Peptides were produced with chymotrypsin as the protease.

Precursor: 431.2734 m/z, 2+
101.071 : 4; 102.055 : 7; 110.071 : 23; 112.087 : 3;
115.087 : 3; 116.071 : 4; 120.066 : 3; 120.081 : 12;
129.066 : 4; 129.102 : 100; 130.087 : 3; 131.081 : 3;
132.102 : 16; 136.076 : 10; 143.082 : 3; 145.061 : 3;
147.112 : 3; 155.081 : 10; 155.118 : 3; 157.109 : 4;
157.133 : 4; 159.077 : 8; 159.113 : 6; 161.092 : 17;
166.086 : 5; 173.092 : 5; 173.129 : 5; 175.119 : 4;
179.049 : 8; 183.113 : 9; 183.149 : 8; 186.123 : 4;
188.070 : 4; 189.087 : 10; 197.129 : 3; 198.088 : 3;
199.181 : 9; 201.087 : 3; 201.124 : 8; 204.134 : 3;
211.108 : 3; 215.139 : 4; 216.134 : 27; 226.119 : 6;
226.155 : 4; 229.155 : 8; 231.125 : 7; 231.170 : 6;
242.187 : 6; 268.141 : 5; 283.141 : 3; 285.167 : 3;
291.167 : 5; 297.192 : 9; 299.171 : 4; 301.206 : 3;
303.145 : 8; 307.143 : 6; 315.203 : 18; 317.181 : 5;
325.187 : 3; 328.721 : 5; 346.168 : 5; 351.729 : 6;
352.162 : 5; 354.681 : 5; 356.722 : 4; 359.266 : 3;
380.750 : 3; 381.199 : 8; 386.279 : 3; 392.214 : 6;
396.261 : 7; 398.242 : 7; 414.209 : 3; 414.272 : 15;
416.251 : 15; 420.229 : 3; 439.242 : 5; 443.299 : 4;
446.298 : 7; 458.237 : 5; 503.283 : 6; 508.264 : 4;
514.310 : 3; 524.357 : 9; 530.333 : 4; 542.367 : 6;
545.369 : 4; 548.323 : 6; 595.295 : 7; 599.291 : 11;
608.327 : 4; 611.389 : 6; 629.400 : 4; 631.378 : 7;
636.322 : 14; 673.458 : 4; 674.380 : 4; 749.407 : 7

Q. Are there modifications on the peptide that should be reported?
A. Nope.

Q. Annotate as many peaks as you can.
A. 132.102 y1 +L; 231.170 y2 +V; 359.266 y3 +K; 446.298 y4 +S; 545.369 y5 +V; 673.458 y6 +K; 380.750 y7^2 +S; 189.087 b2 +TS; 317.181 b3 +K; 416.251 b4 +V; 503.283 b5 +S; 631.378 b6 +K; 215.139 y4-NH3^2; 328.721 y6-NH3^2; 299.171 b3-H2O; 398.242 b4-H2O; 356.722 b7-H2O^2; 161.092 a2

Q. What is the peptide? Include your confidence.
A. TSKVSKVL [99%]